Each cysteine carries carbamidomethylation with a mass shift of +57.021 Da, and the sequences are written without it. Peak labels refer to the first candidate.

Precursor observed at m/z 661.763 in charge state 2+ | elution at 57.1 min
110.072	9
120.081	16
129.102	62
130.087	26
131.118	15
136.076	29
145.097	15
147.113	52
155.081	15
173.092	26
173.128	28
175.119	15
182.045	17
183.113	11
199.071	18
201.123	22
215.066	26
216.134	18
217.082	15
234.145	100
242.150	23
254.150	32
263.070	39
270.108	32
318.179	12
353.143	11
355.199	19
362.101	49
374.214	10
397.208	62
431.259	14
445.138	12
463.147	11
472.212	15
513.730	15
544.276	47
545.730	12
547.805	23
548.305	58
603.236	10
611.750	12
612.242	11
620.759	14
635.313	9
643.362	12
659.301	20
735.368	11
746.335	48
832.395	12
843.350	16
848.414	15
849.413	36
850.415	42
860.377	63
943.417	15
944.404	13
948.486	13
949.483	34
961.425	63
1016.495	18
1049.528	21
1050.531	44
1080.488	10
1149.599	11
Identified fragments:
ion	m/z
y2	234.145
y7	860.377
y8	961.425
y3	397.208
y1-H2O	129.102
y1	147.113
b3	362.101
y6	746.335
y4	544.276
int(DM[+15.9949])	263.070
immonium Y	136.076
b2	215.066
y1-NH3	130.087
y5	659.301
y2-H2O	216.134
y7-NH3	843.350
immonium F	120.081
y8-H2O	943.417
y8-H2O^2	472.212
y8-NH3	944.404
b4-H2O	445.138
y9-H2O^2	545.730
b4	463.147
y10^2	612.242
y10-H2O^2	603.236
Candidate sequences:
#1 [+42.0106]-GDM[+15.9949]TNSDFYSK	confident
Theoretical neutral mass: 1321.5132 Da
Intensity explained: 52%
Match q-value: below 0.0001
Protein: Plasma membrane calcium-transporting ATPase 2 (Atp2b2, Q9R0K7)
Taxon: Mus musculus
Precursor neutral mass: 1321.511 Da
Order not fixed by the main ion series: none

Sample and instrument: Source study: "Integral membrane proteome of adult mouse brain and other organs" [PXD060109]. organism=Mus musculus. Proteolysis was carried out with trypsin.